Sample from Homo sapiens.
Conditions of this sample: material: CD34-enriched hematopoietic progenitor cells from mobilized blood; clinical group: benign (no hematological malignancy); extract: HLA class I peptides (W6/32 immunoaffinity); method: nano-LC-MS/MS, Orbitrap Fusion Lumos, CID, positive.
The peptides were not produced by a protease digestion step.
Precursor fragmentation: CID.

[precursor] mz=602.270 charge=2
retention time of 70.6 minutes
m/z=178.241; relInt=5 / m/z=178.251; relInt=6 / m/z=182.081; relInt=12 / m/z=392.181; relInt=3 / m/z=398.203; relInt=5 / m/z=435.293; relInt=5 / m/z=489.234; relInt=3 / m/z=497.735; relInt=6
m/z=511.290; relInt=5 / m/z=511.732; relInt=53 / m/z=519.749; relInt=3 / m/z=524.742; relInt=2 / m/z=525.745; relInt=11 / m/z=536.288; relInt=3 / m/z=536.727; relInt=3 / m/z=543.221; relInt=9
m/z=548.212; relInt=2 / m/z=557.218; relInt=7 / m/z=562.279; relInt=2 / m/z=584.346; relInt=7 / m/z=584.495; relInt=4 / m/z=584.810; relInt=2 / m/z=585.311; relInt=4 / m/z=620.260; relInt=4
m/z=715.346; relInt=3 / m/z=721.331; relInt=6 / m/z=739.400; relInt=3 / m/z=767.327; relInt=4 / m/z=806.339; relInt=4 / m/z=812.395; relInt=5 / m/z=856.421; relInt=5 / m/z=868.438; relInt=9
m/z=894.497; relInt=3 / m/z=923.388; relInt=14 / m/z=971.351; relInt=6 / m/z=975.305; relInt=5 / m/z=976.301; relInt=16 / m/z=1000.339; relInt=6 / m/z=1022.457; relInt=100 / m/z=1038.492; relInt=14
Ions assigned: 182.081 y1, 721.331 b6, 923.388 b8, 1022.457 b9
Putative peptide: NPFSFQSDVY
Est. probability: 90%
Not ruled out: nothing close
Modifications: none; Formula: C56H74N12O18; Monoisotopic mass: 1202.5244 Da; Cleavages seen: 3 of 9; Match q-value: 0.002; Protein: RAF proto-oncogene serine/threonine-protein kinase (RAF1, P04049); Protein's organism: Homo sapiens; Measured neutral mass: 1202.525 Da; Order not fixed by the main ion series: N1-Q6, S7-D8
Apparently also in the isolation window: YPYPPPPPEF/2 at m/z 602.29, with 392.181 y3, 489.234 y4, 715.346 b6, 812.395 b7, 1038.492 b9